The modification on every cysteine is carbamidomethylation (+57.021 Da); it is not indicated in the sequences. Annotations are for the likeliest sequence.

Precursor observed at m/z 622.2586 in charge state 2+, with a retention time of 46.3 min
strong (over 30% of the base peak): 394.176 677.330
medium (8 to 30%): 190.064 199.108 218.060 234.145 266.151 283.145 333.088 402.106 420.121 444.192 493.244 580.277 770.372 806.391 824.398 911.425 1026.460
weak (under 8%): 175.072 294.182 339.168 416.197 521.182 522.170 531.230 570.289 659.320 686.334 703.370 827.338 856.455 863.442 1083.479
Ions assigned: y2 +SK 234.15, y3 +C 394.18, y4 +V 493.24, y5 +S 580.28, y6 +P 677.33, y6^2 339.17, y7 +F 824.40, y8 +S 911.43, y9 +N[Deamidated] 1026.46, y10 +G 1083.48, b2 +CG 218.06, b3 +N[Deamidated] 333.09, b4 +S 420.12, y6-H2O 659.32, y7-H2O 806.39, b4-H2O 402.11, a2 190.06, int. PSVC 444.19
Suggested sequence: CGN[Deamidated]SFPSVCSK
Reliability: 99%
Other contenders: none in contention
Mods: deamidation on N3; Molecular formula: C50H78N14O19S2; Cleavages seen: 9 of 10; Observed mass: 1242.503 Da

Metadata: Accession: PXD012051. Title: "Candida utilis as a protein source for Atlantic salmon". The sample originates from Salmo salar. Sample conditions: material: blood plasma. Peptides were produced with trypsin as the protease. Acquired on Q Exactive.